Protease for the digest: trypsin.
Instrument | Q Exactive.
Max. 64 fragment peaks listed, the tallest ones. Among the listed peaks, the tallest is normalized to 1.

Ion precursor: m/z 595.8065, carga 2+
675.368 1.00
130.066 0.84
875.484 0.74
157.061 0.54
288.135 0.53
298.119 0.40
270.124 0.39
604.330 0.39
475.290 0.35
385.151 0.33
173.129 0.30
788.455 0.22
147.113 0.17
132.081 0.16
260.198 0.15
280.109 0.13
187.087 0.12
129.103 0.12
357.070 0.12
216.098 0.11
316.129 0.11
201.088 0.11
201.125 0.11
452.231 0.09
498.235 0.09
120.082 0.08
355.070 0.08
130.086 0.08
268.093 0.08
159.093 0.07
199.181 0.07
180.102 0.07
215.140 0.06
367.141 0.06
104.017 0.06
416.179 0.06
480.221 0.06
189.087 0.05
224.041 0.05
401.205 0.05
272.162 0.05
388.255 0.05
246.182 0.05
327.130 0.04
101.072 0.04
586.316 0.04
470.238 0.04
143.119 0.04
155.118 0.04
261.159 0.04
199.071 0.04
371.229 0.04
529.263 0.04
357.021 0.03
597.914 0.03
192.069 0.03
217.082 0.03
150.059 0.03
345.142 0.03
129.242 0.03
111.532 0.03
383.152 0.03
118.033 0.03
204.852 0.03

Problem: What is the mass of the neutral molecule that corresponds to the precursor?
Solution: Multiplying (m/z − 1.00728) by 2 gives a neutral mass of 1189.598 Da.

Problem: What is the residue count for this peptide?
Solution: 10 residues long.

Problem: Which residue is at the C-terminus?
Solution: Lysine, symbol K.

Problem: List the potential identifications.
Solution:
1) EWSLAESQLK	99%

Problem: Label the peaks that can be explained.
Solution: 101.072 [imm. Q], 129.103 [y1-H2O], 130.086 [y1-NH3], 147.113 [y1], 159.093 [imm. W], 173.129 [int. SL-CO], 189.087 [int. ES-CO], 199.071 [int. ES-H2O], 201.088 [int. AE], 201.125 [int. SL], 216.098 [int. SQ], 217.082 [int. ES], 260.198 [y2], 272.162 [int. SLA], 288.135 [a2], 298.119 [b2-H2O], 316.129 [b2], 327.130 [int. ESQ-H2O], 345.142 [int. ESQ], 371.229 [y3-NH3], 385.151 [b3-H2O], 388.255 [y3], 401.205 [int. SLAE], 416.179 [int. AESQ], 475.290 [y4], 498.235 [b4-H2O], 586.316 [y5-H2O], 604.330 [y5], 675.368 [y6], 788.455 [y7], 875.484 [y8]

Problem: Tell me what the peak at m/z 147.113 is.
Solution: m/z 147.113 is identified as y1, representing the last residue (K), charge 1+.

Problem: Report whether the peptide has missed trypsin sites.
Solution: No site was missed.

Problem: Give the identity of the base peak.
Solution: m/z: 675.368 | Ion: y6 | Description: the last 6 residues (AESQLK), charge 1+